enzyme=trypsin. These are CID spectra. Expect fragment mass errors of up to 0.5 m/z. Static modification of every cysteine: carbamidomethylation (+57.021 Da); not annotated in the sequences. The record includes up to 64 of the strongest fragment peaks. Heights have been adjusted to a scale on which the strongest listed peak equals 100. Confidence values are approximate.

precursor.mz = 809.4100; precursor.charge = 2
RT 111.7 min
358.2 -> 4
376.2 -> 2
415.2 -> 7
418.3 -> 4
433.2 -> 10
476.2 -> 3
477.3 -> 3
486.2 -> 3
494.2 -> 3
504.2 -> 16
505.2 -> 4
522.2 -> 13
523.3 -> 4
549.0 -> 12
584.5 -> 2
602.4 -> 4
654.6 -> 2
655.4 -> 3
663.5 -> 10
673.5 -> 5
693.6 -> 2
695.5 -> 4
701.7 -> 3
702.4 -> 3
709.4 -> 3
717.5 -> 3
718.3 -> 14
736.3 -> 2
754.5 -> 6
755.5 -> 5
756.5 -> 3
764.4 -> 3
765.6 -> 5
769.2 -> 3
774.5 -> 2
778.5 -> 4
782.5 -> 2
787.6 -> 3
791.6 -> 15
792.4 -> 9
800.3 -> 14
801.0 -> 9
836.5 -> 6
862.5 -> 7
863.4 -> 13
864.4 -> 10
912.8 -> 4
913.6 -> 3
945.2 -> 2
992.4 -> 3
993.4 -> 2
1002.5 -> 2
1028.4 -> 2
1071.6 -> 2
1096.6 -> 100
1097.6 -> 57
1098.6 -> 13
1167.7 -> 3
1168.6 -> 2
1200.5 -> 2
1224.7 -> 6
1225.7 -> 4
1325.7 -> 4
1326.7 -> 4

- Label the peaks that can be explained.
  1096.6 y10 | 1097.6 y10 iso1 | 504.2 b5-H2O | 800.3 precursor-H2O++ | 522.2 b5 | 549.0 y10++ | 433.2 b4-H2O | 663.5 y13++ | 1224.7 y12 | 836.5 y8 | 673.5 y7 | 1225.7 y12 iso1 | 523.3 b5 iso1 | 418.3 y4 | 1325.7 y13 | 1326.7 y13 iso1 | 505.2 b5-H2O iso1 | 602.4 y6 | 494.2 a5 | 764.4 b7-H2O | 655.4 y7-H2O | 1167.7 y11 | 376.2 b3-H2O | 1200.5 b11 | 1168.6 y11 iso1

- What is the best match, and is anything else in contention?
  EYTGAPYYAAISALK (0.99)

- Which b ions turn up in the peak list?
  b5 and b11.

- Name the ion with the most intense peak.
  m/z 1096.6 is y10: the last 10 residues (PYYAAISALK), charge 1+.